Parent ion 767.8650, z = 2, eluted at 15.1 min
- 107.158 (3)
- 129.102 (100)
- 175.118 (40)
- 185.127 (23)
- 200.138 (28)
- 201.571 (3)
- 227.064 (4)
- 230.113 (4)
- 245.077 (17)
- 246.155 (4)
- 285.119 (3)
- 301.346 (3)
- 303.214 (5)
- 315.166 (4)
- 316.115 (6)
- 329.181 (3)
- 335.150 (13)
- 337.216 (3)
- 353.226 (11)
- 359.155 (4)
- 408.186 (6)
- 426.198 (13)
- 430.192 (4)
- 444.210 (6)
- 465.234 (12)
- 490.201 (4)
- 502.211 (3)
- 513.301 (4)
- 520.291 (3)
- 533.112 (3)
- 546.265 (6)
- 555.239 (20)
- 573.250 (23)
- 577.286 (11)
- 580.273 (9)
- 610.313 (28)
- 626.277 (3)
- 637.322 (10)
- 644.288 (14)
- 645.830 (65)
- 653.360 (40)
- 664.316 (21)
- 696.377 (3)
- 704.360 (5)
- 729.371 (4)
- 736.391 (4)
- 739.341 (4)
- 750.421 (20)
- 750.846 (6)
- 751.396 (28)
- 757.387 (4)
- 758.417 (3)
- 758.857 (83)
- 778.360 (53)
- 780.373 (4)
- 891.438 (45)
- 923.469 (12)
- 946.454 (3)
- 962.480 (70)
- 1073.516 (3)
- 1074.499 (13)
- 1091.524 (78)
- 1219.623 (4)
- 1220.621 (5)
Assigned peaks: [(175.118, "y1"), (303.214, "y2"), (577.286, "y4"), (664.316, "y5"), (778.360, "y6"), (891.438, "y7"), (962.480, "y8"), (1091.524, "y9"), (546.265, "y9^2"), (1219.623, "y10"), (610.313, "y10^2"), (645.830, "y11^2"), (245.077, "b2"), (316.115, "b3"), (444.210, "b4"), (573.250, "b5"), (644.288, "b6"), (1073.516, "y9-18"), (1074.499, "y9-17"), (637.322, "y11-17^2"), (227.064, "b2-18"), (426.198, "b4-18"), (555.239, "b5-18"), (626.277, "b6-18"), (758.857, "precursor-18^2"), (185.127, "internal AL"), (200.138, "internal AK"), (315.166, "internal DAK"), (329.181, "internal AKE"), (1220.621, "y10 M+1")]
Suggested sequence: EDAKEALNSC[+57.0215]NKR
Confidence in the match: 99%
Also possible: none
Formula: C60H103N21O24S; Monoisotopic mass: 1533.7206 Da; Error: -3.3 ppm; Cleavages seen: 10 of 12; Taxon: Homo sapiens; Observed mass: 1533.715 Da

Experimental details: Sample: Homo sapiens. Ions fragmented via HCD.